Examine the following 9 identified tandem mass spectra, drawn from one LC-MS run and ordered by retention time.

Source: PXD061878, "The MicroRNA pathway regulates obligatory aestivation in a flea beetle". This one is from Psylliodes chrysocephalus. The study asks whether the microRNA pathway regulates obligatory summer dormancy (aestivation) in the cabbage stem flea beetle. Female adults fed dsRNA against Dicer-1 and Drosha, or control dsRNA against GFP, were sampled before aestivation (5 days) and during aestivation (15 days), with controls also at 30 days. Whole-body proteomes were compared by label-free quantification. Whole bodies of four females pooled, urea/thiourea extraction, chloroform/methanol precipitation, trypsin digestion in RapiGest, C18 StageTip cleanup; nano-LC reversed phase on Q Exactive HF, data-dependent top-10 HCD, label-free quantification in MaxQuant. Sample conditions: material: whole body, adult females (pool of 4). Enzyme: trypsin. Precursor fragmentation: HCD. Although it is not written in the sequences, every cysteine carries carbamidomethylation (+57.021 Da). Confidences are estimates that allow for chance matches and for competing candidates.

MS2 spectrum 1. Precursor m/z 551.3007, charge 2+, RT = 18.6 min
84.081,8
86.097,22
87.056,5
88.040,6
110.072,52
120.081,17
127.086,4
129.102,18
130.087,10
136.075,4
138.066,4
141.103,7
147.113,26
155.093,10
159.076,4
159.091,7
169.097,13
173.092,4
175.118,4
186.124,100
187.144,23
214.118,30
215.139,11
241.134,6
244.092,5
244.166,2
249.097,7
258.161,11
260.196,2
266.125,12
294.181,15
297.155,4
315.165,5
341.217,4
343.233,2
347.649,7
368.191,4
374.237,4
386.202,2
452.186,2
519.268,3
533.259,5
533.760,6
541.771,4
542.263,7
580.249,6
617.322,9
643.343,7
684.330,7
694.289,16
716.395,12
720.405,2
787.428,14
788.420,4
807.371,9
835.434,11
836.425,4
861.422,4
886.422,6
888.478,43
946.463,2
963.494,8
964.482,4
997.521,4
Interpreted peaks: 147.113 is y1 +K; 260.196 is y2 +I; 374.237 is y3 +N; 617.322 is y5 +NE; 716.395 is y6 +V; 787.428 is y7 +A; 888.478 is y8 +T; 214.118 is b2 +NV; 315.165 is b3 +T; 386.202 is b4 +A; 129.102 is y1-H2O; 130.087 is y1-NH3; 297.155 is b3-H2O; 368.191 is b4-H2O; 87.056 is a1; 186.124 is a2; 173.092 is int(TA); 244.092 is int(NE); 84.081 is Imm-K-NH3; 86.097 is Imm-L/I
Best hit: NVTAVNENIK, 99%
Chemical formula: C46H80N14O17; Stretches of unproven order: N1-V2, N6-E7
Further peaks fit a co-eluting peptide: HQDAQNLFK, charge 2, m/z 550.78; its peaks: 266.125 is b2; 294.181 is y2; 452.186 is b4; 580.249 is b5; 694.289 is b6; 720.405 is y6; 807.371 is b7

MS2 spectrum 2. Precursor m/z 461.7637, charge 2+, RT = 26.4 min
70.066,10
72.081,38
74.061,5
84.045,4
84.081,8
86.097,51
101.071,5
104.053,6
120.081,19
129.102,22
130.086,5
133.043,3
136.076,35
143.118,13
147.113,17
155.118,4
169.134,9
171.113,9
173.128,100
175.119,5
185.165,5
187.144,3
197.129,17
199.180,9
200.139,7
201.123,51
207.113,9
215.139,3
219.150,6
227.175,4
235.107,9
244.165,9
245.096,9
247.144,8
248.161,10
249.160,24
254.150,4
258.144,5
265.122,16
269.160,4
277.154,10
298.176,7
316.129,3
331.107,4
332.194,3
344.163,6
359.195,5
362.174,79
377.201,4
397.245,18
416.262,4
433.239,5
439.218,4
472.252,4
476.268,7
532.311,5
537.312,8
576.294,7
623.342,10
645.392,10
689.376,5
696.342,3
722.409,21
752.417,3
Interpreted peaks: 147.113 is y1 +K; 248.161 is y2 +T; 377.201 is y3 +E; 476.268 is y4 +V; 623.342 is y5 +F; 722.409 is y6 +V; 201.123 is b2 +TV; 129.102 is y1-H2O; 130.086 is y1-NH3; 359.195 is y3-H2O; 74.061 is a1; 173.128 is a2; 72.081 is Imm-V; 84.045 is Imm-E-H2O; 84.081 is Imm-K-NH3; 120.081 is Imm-F
Best hit: TVVFVETK, 90%
Chemical formula: C43H71N9O13; Organism: Psylliodes chrysocephalus; Stretches of unproven order: T1-V2

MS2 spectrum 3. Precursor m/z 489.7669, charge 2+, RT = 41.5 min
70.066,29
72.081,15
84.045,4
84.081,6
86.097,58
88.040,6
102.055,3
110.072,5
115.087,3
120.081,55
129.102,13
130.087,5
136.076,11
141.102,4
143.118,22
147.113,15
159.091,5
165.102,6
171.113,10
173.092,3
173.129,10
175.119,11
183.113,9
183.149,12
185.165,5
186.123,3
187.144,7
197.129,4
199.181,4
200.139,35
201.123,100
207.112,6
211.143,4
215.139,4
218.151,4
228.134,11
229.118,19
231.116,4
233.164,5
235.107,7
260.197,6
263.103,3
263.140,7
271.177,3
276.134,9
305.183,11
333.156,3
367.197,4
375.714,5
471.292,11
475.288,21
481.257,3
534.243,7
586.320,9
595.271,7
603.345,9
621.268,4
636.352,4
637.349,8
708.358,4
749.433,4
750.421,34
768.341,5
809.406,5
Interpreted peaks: 147.113 is y1 +K; 218.151 is y2 +A; 305.183 is y3 +S; 475.288 is y5 +GI; 603.345 is y6 +Q; 750.421 is y7 +F; 375.714 is y7++; 229.118 is b2 +DI; 129.102 is y1-H2O; 130.087 is y1-NH3; 200.139 is y2-H2O; 586.320 is y6-NH3; 367.197 is y7-NH3++; 88.040 is a1; 201.123 is a2; 481.257 is precursor-NH3++; 143.118 is int(GI-CO); 171.113 is int(GI); 276.134 is int(FQ); 333.156 is int(FQG); 84.045 is Imm-Q-NH3; 84.081 is Imm-K-NH3; 86.097 is Imm-L/I; 120.081 is Imm-F
Best hit: DIFQGISAK, 99%
Chemical formula: C44H71N11O14; Organism: Psylliodes chrysocephalus; Stretches of unproven order: D1-I2, G5-I6

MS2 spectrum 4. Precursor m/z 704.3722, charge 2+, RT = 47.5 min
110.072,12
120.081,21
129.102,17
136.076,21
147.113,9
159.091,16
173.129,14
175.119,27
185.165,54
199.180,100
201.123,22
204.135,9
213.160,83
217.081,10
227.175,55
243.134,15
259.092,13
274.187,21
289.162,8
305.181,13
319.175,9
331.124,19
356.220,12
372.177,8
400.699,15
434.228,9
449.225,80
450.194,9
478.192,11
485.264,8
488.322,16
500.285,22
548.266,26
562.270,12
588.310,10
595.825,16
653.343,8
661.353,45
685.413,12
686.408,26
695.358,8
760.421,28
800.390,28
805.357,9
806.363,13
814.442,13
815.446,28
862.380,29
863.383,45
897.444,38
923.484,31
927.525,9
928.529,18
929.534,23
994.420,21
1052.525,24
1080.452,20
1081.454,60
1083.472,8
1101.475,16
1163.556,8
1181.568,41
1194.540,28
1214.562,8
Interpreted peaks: 147.113 is y1 +K; 204.135 is y2 +G; 305.181 is y3 +T; 434.228 is y4 +E; 548.266 is y5 +N; 661.353 is y6 +L; 760.421 is y7 +V; 923.484 is y8 +Y; 1052.525 is y9 +E; 1181.568 is y10 +E; 227.175 is b2 +LL; 356.220 is b3 +E; 485.264 is b4 +E; 129.102 is y1-H2O; 1163.556 is y10-H2O; 199.180 is a2; 695.358 is precursor-H2O++; 372.177 is int(LEE); 136.076 is Imm-Y
Best hit: LLEEYVLNETGK, 99%
Chemical formula: C63H102N14O22; Organism: Psylliodes chrysocephalus; Stretches of unproven order: none
Further peaks fit a co-eluting peptide: VLISMGGWNEGSR, charge 2, m/z 703.35; its peaks: 175.119 is y1; 213.160 is b2; 319.175 is y3; 805.357 is y7; 862.380 is y8; 1080.452 is y10

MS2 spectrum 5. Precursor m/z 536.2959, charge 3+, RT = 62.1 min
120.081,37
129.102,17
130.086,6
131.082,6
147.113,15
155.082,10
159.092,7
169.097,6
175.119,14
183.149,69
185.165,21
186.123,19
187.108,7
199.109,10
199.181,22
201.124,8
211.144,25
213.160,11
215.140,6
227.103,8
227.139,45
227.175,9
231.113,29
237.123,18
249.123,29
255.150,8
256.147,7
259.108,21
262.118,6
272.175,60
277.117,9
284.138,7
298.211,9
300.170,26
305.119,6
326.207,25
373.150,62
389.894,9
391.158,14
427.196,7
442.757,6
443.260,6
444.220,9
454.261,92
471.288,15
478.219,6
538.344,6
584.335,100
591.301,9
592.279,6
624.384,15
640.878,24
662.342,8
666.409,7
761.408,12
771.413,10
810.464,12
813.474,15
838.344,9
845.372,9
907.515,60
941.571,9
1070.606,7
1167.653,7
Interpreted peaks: 147.113 is y1 +K; 624.384 is y6; 810.464 is y7 +W; 907.515 is y8 +P; 454.261 is y8++; 277.117 is b2 +EF; 391.158 is b3 +N; 129.102 is y1-H2O; 130.086 is y1-NH3; 259.108 is b2-H2O; 373.150 is b3-H2O; 249.123 is a2; 478.219 is int(PWGH); 591.301 is int(PWGHI); 662.342 is int(PWGHIA); 120.081 is Imm-F; 159.092 is Imm-W
Best hit: EFNVPIPWGHIAVK, 90%
Chemical formula: C78H115N19O18; Organism: Psylliodes chrysocephalus; Stretches of unproven order: E1-F2, V4-I6, G9-V13

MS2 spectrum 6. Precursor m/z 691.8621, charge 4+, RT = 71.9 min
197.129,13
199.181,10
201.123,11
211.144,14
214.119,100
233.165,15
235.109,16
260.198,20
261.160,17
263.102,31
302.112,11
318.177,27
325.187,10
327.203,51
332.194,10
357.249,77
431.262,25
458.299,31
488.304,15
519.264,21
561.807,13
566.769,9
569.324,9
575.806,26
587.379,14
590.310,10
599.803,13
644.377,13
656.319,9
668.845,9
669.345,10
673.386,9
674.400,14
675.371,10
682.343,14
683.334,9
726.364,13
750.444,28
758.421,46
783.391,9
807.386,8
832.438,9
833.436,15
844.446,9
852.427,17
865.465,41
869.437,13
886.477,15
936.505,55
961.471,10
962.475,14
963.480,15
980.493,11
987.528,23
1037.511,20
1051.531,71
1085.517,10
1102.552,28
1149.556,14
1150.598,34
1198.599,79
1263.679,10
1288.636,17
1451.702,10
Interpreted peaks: 260.198 is y2 +LK; 357.249 is y3 +P; 458.299 is y4 +T; 644.377 is y5 +W; 758.421 is y6 +N; 886.477 is y7 +Q; 987.528 is y8 +T; 1102.552 is y9 +D; 1288.636 is y10 +W; 214.119 is b2 +NV; 327.203 is b3 +L; 1085.517 is y9-NH3; 325.187 is int(PVQ)
Best hit: NVLPVQGYHGIQGLWDTQNWTPLK, 90%
Chemical formula: C128H190N34O35; Organism: Psylliodes chrysocephalus; Stretches of unproven order: N1-V2, P4-L14, L23-K24

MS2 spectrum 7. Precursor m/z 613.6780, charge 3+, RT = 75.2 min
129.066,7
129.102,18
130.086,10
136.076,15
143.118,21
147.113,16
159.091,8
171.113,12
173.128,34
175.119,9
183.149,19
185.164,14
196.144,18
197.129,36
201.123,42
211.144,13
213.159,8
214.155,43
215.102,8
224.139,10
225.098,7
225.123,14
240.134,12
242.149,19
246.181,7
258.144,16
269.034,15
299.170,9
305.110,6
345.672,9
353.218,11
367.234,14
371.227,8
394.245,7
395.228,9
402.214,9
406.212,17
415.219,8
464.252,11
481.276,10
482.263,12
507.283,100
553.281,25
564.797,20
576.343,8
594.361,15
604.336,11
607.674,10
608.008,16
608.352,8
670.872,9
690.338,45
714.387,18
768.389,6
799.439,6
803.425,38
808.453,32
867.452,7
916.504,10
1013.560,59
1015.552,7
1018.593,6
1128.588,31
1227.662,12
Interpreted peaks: 147.113 is y1 +K; 246.181 is y2 +V; 406.212 is y3 +C; 553.281 is y4 +F; 690.338 is y5 +H; 345.672 is y5++; 803.425 is y6 +L; 402.214 is y6++; 916.504 is y7 +L; 1013.560 is y8 +P; 507.283 is y8++; 1128.588 is y9 +D; 564.797 is y9++; 1227.662 is y10 +V; 670.872 is y11++ +L; 714.387 is y12++ +S; 799.439 is y14++ +GL; 242.149 is b2 +QL; 299.170 is b3 +G; 129.102 is y1-H2O; 130.086 is y1-NH3; 224.139 is b2-H2O; 225.123 is b2-NH3; 394.245 is b4-H2O; 395.228 is b4-NH3; 481.276 is b5-H2O; 482.263 is b5-NH3; 594.361 is b6-H2O; 808.453 is b8-H2O; 1018.593 is b10-H2O; 214.155 is a2; 607.674 is precursor-H2O+++; 608.008 is precursor-NH3+++; 143.118 is int(LG-CO); 171.113 is int(LG); 173.128 is int(LS-CO); 183.149 is int(PL-CO); 185.164 is int(LV-CO); 201.123 is int(LS); 211.144 is int(PL); 213.159 is int(LV); 215.102 is int(VD); 240.134 is int(GLS-H2O); 258.144 is int(GLS); 371.227 is int(LGLS); 415.219 is int(SLVD); 608.352 is int(PLLHF); 768.389 is int(PLLHFC)
Best hit: QLGLSLVDPLLHFCVK, 99%
Chemical formula: C85H139N21O22S; Organism: Psylliodes chrysocephalus; Stretches of unproven order: Q1-L2

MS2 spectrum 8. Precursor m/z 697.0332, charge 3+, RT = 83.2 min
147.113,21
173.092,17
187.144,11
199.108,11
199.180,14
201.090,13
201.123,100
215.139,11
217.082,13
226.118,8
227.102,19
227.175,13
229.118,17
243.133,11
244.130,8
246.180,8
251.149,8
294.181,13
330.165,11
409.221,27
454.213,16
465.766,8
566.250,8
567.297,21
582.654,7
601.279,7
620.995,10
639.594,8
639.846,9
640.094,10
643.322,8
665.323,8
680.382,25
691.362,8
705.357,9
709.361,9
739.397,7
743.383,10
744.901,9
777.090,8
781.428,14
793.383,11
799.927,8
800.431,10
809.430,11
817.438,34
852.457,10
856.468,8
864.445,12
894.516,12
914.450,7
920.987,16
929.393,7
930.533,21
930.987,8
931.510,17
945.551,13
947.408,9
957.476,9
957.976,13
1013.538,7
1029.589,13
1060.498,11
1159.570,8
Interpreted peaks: 147.113 is y1 +K; 294.181 is y2 +F; 454.213 is y3 +C; 567.297 is y4 +L; 680.382 is y5 +L; 817.438 is y6 +H; 409.221 is y6++; 930.533 is y7 +I; 465.766 is y7++; 1029.589 is y8 +V; 744.901 is y12++; 809.430 is y13++ +E; 582.654 is y14+++ +K; 930.987 is y15++ +D; 620.995 is y15+++; 229.118 is b2 +DL; 601.279 is b5 +DKE; 947.408 is b8 +MQS; 1060.498 is b9 +L; 1159.570 is b10 +V; 705.357 is b12++ +IH; 800.431 is y13-H2O++; 929.393 is b8-H2O; 201.123 is a2; 691.362 is precursor-NH3+++; 199.180 is int(LL-CO); 227.175 is int(LL); 244.130 is int(DK); 251.149 is int(IH)
Best hit: DLDKEMQSLVIHLLCFK, 99%
Chemical formula: C93H153N23O27S2; Organism: Psylliodes chrysocephalus; Stretches of unproven order: D1-L2, M6-S8

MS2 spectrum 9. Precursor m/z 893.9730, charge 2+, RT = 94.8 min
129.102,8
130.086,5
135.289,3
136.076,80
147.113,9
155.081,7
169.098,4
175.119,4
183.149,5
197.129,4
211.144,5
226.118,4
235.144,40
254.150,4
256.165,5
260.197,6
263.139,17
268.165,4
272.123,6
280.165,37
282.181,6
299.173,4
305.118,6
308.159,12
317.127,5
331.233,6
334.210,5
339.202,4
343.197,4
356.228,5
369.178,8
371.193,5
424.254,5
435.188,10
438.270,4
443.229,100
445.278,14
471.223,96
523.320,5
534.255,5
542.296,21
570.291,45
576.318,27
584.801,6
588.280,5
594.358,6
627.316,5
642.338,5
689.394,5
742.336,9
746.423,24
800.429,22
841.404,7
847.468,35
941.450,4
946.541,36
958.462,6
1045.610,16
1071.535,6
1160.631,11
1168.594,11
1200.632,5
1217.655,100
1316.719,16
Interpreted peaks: 147.113 is y1 +K; 260.197 is y2 +I; 331.233 is y3 +A; 445.278 is y4 +N; 576.318 is y5 +M; 689.394 is y6 +I; 746.423 is y7 +G; 847.468 is y8 +T; 946.541 is y9 +V; 1045.610 is y10 +V; 1160.631 is y11 +D; 1217.655 is y12 +G; 1316.719 is y13 +V; 308.159 is b3 +[-17.0265]-QPV; 471.223 is b4 +Y; 570.291 is b5 +V; 627.316 is b6 +G; 742.336 is b7 +D; 841.404 is b8 +V; 129.102 is y1-H2O; 130.086 is y1-NH3; 1200.632 is y12-NH3; 280.165 is a3; 443.229 is a4; 542.296 is a5; 197.129 is int(PV); 235.144 is int(VY-CO); 263.139 is int(VY); 272.123 is int(VGD); 299.173 is int(NAI); 317.127 is int(MNA); 371.193 is int(VGDV); 435.188 is int(YVGD); 136.076 is Imm-Y
Best hit: [-17.0265]-QPVYVGDVVTGIMNAIK, 99%
Chemical formula: C81H131N19O24S; Organism: Psylliodes chrysocephalus; Stretches of unproven order: Q1-V3